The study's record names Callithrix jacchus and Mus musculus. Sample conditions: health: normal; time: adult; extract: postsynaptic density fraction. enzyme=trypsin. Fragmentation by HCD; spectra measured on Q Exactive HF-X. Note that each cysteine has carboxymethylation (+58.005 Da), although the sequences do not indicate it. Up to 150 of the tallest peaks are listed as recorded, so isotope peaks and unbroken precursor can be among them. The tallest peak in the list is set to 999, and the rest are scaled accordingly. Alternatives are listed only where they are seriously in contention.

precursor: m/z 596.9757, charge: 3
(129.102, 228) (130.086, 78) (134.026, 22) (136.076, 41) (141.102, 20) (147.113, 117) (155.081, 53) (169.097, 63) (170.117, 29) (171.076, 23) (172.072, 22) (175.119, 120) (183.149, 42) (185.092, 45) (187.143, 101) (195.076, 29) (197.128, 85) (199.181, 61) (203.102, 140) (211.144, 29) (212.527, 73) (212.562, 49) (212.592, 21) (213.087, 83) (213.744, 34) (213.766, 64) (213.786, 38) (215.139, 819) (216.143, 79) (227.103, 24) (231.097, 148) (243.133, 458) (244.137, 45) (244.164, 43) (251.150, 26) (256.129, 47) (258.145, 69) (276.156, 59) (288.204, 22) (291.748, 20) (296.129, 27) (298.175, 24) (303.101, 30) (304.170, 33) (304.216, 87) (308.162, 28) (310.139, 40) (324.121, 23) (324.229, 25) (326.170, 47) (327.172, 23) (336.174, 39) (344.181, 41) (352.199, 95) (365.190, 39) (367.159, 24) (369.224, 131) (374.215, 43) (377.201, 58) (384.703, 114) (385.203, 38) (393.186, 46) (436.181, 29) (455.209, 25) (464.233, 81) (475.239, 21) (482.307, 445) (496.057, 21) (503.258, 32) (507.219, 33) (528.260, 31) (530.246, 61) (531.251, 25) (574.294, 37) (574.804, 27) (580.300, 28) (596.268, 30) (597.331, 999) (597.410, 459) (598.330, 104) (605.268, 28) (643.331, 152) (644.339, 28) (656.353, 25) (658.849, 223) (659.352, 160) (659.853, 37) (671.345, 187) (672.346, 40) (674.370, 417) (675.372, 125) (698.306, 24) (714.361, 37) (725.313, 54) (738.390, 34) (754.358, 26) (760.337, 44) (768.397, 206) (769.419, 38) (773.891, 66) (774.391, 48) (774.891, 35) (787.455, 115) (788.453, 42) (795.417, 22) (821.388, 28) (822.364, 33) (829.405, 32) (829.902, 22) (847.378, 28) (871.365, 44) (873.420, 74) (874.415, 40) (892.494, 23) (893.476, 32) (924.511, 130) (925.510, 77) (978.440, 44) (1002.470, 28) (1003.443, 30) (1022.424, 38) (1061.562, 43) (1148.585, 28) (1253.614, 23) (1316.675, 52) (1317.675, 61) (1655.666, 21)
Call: IETEPASHHLPLSTEK
Conf.: 0.99
Modifications: none
Chemical formula: C78H125N21O27
Calculated monoisotopic mass: 1787.9054 Da
Protein's organism: Callithrix jacchus
Neutral mass: 1787.905 Da
Assigned peaks:
m/z 147.113: y1 +K
m/z 276.156: y2 +E
m/z 377.201: y3 +T
m/z 464.233: y4 +S
m/z 674.370: y6 +PL
m/z 787.455: y7 +L
m/z 924.511: y8 +H
m/z 1061.562: y9 +H
m/z 574.804: y10(2+) +S
m/z 658.849: y12(2+) +PA
m/z 773.891: y14(2+) +TE
m/z 243.133: b2 +IE
m/z 344.181: b3 +T
m/z 1002.470: b9
m/z 129.102: y1-H2O
m/z 130.086: y1-NH3
m/z 258.145: y2-H2O
m/z 656.353: y6-H2O
m/z 714.361: y13-H2O(2+)
m/z 829.405: y15-H2O(2+)
m/z 326.170: b3-H2O
m/z 455.209: b4-H2O
m/z 215.139: a2
m/z 141.102: internal PA-CO
m/z 169.097: internal PA
m/z 183.149: internal LP-CO
m/z 203.102: internal ET-CO
m/z 211.144: internal LP
m/z 213.087: internal ET-H2O
m/z 227.103: internal EP
m/z 231.097: internal ET
m/z 251.150: internal HL
m/z 256.129: internal PAS
m/z 298.175: internal PLS
m/z 324.229: internal LPL
m/z 393.186: internal PASH
m/z 475.239: internal SHHL
m/z 530.246: internal PASHH
m/z 643.331: internal PASHHL
m/z 216.143: a2+i
m/z 244.137: b2+i
m/z 327.172: b3-H2O+i
m/z 531.251: internal PASHH+i
m/z 644.339: internal PASHHL+i
m/z 659.352: y12(2+)+i
m/z 659.853: y12(2+)+2i
m/z 675.372: y6+i
m/z 774.391: y14(2+)+i
m/z 774.891: y14(2+)+2i
m/z 788.453: y7+i
m/z 829.902: y15-H2O(2+)+i
m/z 925.510: y8+i